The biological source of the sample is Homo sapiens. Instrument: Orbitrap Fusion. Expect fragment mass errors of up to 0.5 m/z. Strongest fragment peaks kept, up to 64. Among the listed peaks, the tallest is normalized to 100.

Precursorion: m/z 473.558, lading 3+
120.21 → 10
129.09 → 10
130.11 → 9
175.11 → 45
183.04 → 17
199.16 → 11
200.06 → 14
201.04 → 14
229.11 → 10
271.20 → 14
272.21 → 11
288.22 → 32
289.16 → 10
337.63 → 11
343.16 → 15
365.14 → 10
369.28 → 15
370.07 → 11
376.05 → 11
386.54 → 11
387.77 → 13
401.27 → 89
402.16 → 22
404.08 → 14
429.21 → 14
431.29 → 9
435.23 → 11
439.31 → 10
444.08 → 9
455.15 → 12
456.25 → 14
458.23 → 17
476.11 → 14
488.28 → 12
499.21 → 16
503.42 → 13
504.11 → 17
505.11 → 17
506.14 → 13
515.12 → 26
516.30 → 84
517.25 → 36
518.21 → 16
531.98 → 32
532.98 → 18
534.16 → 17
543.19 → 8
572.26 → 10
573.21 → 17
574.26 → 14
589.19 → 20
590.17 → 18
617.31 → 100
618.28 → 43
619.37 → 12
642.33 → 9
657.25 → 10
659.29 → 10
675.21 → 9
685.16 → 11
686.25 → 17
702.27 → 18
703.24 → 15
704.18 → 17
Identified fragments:
y1: 175.11
y2: 288.22
y3: 401.27
y4: 488.28
y5: 617.31
y3 13C: 402.16
y5 13C: 618.28
Peptide call: KEYVS[Phospho]N[Deamidated]ESILR 0.95
Calculated mass: 1417.6490 Da; Order taken from the database: K1-N6